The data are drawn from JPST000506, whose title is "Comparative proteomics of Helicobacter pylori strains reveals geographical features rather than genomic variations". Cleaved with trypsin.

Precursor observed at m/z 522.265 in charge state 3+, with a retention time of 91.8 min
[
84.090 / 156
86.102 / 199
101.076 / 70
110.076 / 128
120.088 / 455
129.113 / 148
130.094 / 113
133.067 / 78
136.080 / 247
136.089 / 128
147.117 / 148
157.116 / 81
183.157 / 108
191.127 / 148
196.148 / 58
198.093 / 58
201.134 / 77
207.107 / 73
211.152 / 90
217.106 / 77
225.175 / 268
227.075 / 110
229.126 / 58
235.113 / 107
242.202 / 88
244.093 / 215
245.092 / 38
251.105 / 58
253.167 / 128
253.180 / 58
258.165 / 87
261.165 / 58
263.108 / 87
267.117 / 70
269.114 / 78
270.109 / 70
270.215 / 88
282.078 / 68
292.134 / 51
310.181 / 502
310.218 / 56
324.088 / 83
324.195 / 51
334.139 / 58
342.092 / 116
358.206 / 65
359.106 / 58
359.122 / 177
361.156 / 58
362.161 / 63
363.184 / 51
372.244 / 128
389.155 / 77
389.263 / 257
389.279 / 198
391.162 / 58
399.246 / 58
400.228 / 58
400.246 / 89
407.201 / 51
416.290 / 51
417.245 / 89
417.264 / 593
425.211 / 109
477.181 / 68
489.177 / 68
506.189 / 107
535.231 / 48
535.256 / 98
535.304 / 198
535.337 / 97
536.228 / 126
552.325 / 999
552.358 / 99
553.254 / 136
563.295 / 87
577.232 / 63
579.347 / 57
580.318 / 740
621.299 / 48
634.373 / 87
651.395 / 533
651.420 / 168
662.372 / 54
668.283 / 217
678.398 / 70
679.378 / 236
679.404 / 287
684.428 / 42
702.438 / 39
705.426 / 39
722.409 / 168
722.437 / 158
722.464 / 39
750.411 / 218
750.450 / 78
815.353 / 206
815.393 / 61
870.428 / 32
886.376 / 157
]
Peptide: RLFYVAFDQDYK - 99%
Calculated mass: 1563.7722 Da
Peak labels:
m/z 129.113: a1
m/z 147.117: y1
m/z 242.202: a2
m/z 253.167: b2-NH3
m/z 310.181: y2
m/z 334.139: int AFD
m/z 359.122: int DQD
m/z 389.263: a3
m/z 391.162: int FDQ
m/z 399.246: b3-H2O
m/z 400.228: b3-NH3
m/z 407.201: y3-H2O
m/z 417.264: b3
m/z 425.211: y3
m/z 506.189: int FDQD
m/z 535.256: y4-H2O
m/z 536.228: y4-NH3
m/z 552.325: a4
m/z 553.254: y4
m/z 563.295: b4-NH3
m/z 580.318: b4
m/z 651.395: a5
m/z 662.372: b5-NH3
m/z 668.283: y5
m/z 679.404: b5
m/z 722.437: a6
m/z 750.411: b6
m/z 815.353: y6
m/z 886.376: y7